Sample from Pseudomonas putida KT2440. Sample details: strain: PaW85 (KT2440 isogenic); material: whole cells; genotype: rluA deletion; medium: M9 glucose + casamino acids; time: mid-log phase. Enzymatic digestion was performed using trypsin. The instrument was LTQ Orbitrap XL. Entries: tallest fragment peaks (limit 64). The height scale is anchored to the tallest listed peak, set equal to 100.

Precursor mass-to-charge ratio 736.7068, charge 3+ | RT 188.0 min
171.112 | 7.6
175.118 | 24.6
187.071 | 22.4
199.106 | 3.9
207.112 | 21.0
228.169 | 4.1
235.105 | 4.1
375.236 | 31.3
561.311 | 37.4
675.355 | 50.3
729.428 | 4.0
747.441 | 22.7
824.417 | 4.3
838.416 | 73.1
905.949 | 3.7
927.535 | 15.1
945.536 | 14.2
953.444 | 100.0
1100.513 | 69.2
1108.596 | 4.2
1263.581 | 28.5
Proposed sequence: VKVFATTPTYFDYNWTVR
Confidence: 99%
PTMs: none
Chemical formula: C106H150N24O28
Monoisotopic mass: 2207.1051 Da
Error: -3.0 ppm
Organism: Pseudomonas putida
Precursor neutral mass: 2207.099 Da
Residues the ladder does not order: V1-K2, V3-T7, P8-T9, T16-V17
Annotated peaks: 171.112 int. TP-CO, 175.118 y1, 199.106 int. TP, 228.169 b2, 375.236 y3, 561.311 y4, 675.355 y5, 729.428 b7-H2O, 747.441 b7, 824.417 b14 2+, 838.416 y6, 927.535 b9-H2O, 945.536 b9, 953.444 y7, 1100.513 y8, 1108.596 b10, 1263.581 y9